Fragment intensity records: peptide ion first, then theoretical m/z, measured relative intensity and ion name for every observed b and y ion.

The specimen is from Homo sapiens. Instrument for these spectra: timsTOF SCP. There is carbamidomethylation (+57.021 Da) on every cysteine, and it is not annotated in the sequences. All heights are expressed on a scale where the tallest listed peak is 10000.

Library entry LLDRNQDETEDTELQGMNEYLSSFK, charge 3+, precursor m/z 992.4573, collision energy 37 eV
294.1812  6880 [y2]
381.2133  6172 [y3]
468.2453  5747 [y4]
498.3035  5889 [b4]
581.3293  5601 [y5]
588.2737  4963 [y10^2+]
607.7860  5601 [b10^2+]
652.3030  5889 [y11^2+]
665.2995  8584 [b11^2+]
708.8450  9502 [y12^2+]
715.8234  4963 [b12^2+]
740.4050  3689 [b6]
744.3926  6240 [y6]
773.3663  6665 [y13^2+]
780.3446  8369 [b13^2+]
836.8867  10000 [b14^2+]
873.4352  7236 [y7]
881.4036  2908 [y15^2+]
900.9160  4822 [b15^2+]
929.4267  8013 [b16^2+]
984.4745  3403 [b8]
987.4782  4822 [y8]
994.9469  5249 [b17^2+]
1051.9684  6880 [b18^2+]
1085.5222  3120 [b9]
1118.4835  1560 [y19^2+]
1118.5187  851 [y9]
1175.5402  4326 [y10]
1198.0214  5034 [b20^2+]
1214.5648  3403 [b10]
1298.0793  4963 [b22^2+]
1303.5988  1915 [y11]
1416.6827  3972 [y12]

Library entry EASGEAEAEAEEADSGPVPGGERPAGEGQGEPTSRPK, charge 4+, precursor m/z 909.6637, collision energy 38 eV
474.1831  6812 [b5]
685.3992  9132 [y6]
745.2999  2609 [b8]
953.9719  10000 [y19^2+]
1056.5432  1305 [y10]

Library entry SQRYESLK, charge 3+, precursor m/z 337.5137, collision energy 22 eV
268.1348  10000 [b4^2+]
320.1711  7280 [y5^2+]
347.2289  8457 [y3]
372.1990  9263 [b3]
398.2216  8311 [y6^2+]
462.2509  9336 [y7^2+]
476.2715  5220 [y4]
535.2623  6763 [b4]
639.3348  4338 [y5]
664.3049  9854 [b5]
751.3369  5146 [b6]

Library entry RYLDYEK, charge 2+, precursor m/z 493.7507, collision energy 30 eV
276.1554  4458 [y2]
320.1717  2800 [b2]
433.2558  6343 [b3]
439.2187  4285 [y3]
548.2827  10000 [b4]
667.3297  7944 [y5]
711.3461  7827 [b5]
830.3931  3086 [y6]
840.3887  5259 [b6]

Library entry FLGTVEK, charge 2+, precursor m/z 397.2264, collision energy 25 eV
261.1598  6987 [b2]
276.1554  7207 [y2]
375.2238  6689 [y3]
476.2715  2354 [y4]
533.2930  10000 [y5]
646.3770  2869 [y6]

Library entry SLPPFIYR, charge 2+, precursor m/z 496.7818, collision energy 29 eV
298.1761  10000 [b3]
338.1823  9126 [y2]
451.2664  8252 [y3]
542.2973  6118 [b5]
598.3348  9321 [y4]
695.3875  9321 [y5]
792.4403  4563 [y6]

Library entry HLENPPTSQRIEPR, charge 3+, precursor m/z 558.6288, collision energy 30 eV
251.1503  5688 [b2]
272.1717  5947 [y2]
380.1928  3530 [b3]
401.2143  5620 [y3]
443.2487  7778 [y7^2+]
494.2358  4771 [b4]
514.2984  3333 [y4]
542.2989  9019 [y9^2+]
580.7940  6860 [b10^2+]
590.8253  6929 [y10^2+]
647.8467  8364 [y11^2+]
701.8573  5752 [b12^2+]
712.3680  7646 [y12^2+]
750.3837  3726 [b13^2+]
768.9101  10000 [y13^2+]

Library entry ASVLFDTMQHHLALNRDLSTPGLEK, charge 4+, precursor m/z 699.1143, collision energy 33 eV
258.1448  5029 [b3]
272.1605  5356 [y5^2+]
276.1554  5303 [y2]
371.2289  2842 [b4]
543.3137  3770 [y5]
615.3279  8525 [y11^2+]
633.3243  1968 [b6]
634.2980  6831 [b11^2+]
644.3614  7979 [y6]
707.3884  10000 [y13^2+]
731.3934  5684 [y7]
734.3719  3442 [b7]
832.4600  5244 [y15^2+]
844.4775  3169 [y8]
900.9894  5737 [y16^2+]
965.0187  4207 [y17^2+]
1075.5442  1421 [b19^2+]
1081.0627  2515 [y19^2+]
1138.5763  5630 [y20^2+]

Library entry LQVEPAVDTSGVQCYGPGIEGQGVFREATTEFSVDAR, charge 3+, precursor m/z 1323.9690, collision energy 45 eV
242.1499  7583 [b2]
460.2514  2549 [y4]
470.2609  8169 [b4]
547.2834  6602 [y5]
638.3508  6338 [b6]
737.4192  6143 [b7]
823.3945  1699 [y7]
1025.4899  8628 [y9]
1162.0693  10000 [y22^2+]
1324.6743  654 [b13]
1387.6456  5620 [y25^2+]

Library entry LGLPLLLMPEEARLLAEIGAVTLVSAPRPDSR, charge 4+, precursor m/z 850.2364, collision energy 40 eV
262.1510  8130 [y2]
381.2496  10000 [b4]
494.3337  6357 [b5]
607.4178  5605 [b6]
713.3940  7852 [y14^2+]
720.5018  5513 [b7]
851.5423  2710 [b8]

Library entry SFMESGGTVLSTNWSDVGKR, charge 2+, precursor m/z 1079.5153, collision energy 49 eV
360.2354  7817 [y3]
459.3038  6455 [y4]
495.1908  7090 [b4]
582.2228  5547 [b5]
696.2657  7817 [b7]
797.3134  3091 [b8]
847.4421  6182 [y7]
961.4850  10000 [y8]
1149.5647  3635 [y10]
1262.6488  7002 [y11]
1361.7172  6548 [y12]

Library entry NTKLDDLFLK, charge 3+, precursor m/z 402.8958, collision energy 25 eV
260.1969  7446 [y2]
407.2653  7241 [y3]
432.2473  10000 [y7^2+]
457.2769  5171 [b4]
496.2948  6416 [y8^2+]
520.3494  5791 [y4]
546.8186  8276 [y9^2+]
635.3763  3723 [y5]
687.3308  5034 [b6]
750.4033  6968 [y6]
863.4873  4551 [y7]

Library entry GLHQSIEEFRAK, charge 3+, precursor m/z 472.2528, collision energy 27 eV
374.2510  5078 [y3]
383.1981  9531 [b7^2+]
521.3195  10000 [y4]
523.2623  5625 [b5]
650.3621  6641 [y5]
779.4046  1719 [y6]